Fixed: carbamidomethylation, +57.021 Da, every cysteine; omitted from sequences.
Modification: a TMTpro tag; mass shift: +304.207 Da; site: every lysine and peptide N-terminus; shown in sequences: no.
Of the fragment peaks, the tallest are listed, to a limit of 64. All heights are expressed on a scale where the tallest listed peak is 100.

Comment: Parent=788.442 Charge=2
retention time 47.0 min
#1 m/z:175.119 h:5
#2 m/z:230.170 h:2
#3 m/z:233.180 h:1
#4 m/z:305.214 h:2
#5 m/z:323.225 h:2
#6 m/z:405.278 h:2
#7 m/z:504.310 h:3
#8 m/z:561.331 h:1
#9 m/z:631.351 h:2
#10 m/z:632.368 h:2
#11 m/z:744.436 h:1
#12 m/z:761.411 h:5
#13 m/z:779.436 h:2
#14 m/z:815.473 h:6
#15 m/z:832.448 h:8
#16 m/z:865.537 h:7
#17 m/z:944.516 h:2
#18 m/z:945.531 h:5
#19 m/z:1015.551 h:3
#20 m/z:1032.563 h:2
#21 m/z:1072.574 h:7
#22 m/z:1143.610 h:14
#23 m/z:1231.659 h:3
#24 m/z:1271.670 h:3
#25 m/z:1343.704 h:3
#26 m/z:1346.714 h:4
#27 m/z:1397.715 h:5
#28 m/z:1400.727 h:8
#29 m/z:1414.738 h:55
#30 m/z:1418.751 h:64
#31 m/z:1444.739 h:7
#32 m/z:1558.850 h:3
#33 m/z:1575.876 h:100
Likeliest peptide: QAGAEALSQAVAR - confident
Chemical formula: C60[13C]7H115N19[15N]2O22
Calculated mass: 1574.8701 Da
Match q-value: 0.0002
Observed mass: 1574.869 Da
Peak identities: y1 = 175.119, y6 = 631.351, y7 = 744.436, y8 = 815.473, y9 = 944.516, y10 = 1015.551, y11 = 1072.574, y12 = 1143.610, b2 = 504.310, b3 = 561.331, b4 = 632.368, b5 = 761.411, b6 = 832.448, b7 = 945.531, b8 = 1032.563, b10 = 1231.659, a1 = 405.278, parent-H2O(2+) = 779.436, parent = 1575.876, tag ion = 305.214

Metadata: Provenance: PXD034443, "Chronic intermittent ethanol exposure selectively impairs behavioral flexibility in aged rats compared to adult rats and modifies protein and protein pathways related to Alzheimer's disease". The sample derives from Rattus norvegicus. Sample details: material: hippocampus; time: aged (70 weeks old at start); tmt mix: ethanol gavage and water gavage rats; fraction: 21. Enzyme used for proteolysis: trypsin. The instrument in this experiment was Q Exactive HF.